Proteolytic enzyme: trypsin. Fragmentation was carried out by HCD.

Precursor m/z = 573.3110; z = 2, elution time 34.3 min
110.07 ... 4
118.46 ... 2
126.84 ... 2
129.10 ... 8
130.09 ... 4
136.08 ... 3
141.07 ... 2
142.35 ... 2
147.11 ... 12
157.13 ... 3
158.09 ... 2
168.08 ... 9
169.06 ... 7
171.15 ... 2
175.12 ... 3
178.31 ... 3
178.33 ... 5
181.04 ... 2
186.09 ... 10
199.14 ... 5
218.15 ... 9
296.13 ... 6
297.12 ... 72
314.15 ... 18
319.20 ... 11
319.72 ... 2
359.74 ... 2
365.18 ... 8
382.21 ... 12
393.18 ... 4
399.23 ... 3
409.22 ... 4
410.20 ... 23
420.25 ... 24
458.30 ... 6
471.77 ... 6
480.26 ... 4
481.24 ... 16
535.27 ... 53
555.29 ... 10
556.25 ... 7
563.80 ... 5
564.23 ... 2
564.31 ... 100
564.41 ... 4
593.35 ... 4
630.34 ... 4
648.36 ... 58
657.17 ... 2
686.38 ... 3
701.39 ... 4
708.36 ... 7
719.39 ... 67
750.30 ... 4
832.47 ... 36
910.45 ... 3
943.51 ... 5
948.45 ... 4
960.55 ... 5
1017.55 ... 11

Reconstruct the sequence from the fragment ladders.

The precursor m/z of 573.3110 at charge 2+ translates to a neutral mass of 1144.607 Da.

Start at 19.018 (water plus a proton) and follow the y series from the C-terminus:
y1 147.11: +128.09 = K
y2 218.15: +71.04 = A
y3 319.20: +101.05 = T
y4 420.25: +101.05 = T
y5 535.27: +115.02 = D
y6 648.36: +113.09 = L/I
y7 719.39: +71.03 = A
y8 832.47: +113.08 = L/I
y10 1017.55: +185.08 = a gap, perhaps A + N, or G + Q
Final y -> MH+: 128.06 = Q

With a proton (1.007) as the starting point, the b ladder from the N-terminus reads:
b2 186.09: +185.08 = a gap, perhaps A + N, or G + Q
b3 314.15: +128.06 = Q

From b 186.09, y 1017.55 and the neutral mass: 57.02 = G

The spectrum matches QGQLALDTTAK, whose calculated mass is 1144.609 Da. The mass differences alone cannot distinguish L from I.

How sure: confident, 99%
Ion assignments:
- y1 +K, 147.11
- y2 +A, 218.15
- y3 +T, 319.20
- y4 +T, 420.25
- y5 +D, 535.27
- y6 +L, 648.36
- y7 +A, 719.39
- y8 +L, 832.47
- y10 +GQ, 1017.55
- b2 +QG, 186.09
- b3 +Q, 314.15
- y1-H2O, 129.10
- y1-NH3, 130.09
- y6-H2O, 630.34
- y9-NH3, 943.51
- y9-H2O²⁺, 471.77
- b2-H2O, 168.08
- b2-NH3, 169.06
- b3-H2O, 296.13
- b3-NH3, 297.12
- b4-H2O, 409.22
- b4-NH3, 410.20
- b5-H2O, 480.26
- b5-NH3, 481.24
- b7-H2O, 708.36
- a2, 158.09
- parent-H2O²⁺, 564.31